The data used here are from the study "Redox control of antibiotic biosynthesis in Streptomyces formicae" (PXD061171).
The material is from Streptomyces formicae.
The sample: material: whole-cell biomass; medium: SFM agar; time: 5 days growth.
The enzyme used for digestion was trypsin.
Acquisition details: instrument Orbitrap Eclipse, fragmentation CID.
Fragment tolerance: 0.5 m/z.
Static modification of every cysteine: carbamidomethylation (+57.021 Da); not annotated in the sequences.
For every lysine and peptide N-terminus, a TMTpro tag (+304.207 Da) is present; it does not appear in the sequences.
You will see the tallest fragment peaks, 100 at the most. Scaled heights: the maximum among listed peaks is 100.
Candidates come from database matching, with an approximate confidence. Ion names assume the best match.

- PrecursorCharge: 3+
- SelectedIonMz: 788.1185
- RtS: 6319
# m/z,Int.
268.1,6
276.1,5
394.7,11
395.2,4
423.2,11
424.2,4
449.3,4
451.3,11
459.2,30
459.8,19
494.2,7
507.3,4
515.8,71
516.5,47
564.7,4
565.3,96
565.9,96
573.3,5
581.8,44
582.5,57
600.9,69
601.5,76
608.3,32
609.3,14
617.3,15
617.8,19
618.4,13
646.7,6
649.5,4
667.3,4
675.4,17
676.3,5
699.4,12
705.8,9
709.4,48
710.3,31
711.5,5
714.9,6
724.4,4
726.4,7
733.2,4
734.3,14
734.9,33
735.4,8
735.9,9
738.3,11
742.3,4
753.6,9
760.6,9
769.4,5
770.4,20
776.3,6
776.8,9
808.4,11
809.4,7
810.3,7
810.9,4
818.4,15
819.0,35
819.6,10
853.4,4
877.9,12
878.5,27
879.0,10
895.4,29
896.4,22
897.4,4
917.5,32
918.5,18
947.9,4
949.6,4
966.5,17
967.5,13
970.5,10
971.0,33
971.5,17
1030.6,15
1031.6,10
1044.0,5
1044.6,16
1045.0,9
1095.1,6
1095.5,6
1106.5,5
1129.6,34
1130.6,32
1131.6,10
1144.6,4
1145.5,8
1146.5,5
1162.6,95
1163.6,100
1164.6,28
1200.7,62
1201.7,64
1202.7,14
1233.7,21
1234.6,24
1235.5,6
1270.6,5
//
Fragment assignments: y2 276.1, y3 423.2, y4 494.2, y5 608.3, y6 709.4, y7 808.4, y8 895.4, y9 966.5, y11 1162.6, y11++ 581.8, y12 1233.7, y12++ 617.8, b4 675.4, b6 917.5, b7 1030.6, b8 1129.6, b9 1200.7, b10++ 649.5, b12++ 734.9, b15++ 877.9, b17++ 971.0, b18++ 1044.6, y9-NH3 949.6, y11-H2O 1144.6, b5-H2O 770.4, y3 iso1 424.2, y5 iso1 609.3, b4 iso1 676.3, y7 iso1 809.4, y8 iso1 896.4, b6 iso1 918.5, y9 iso1 967.5, b7 iso1 1031.6
Best hit: ALEGLELVAPVASVTNAFTR 99%
Mods: only the fixed ones; Formula: C100[13C]7H177N25[15N]2O32; Share of listed intensity explained: 36%; Bonds covered: 14 of 19; Protein match: D-lactate dehydrogenase (cytochrome) (KY5_0520, A0A291Q206); Location: 380-399; Observed mass: 2361.334 Da; Residues whose order the peaks leave open: A1-G4, L5-E6, T19-R20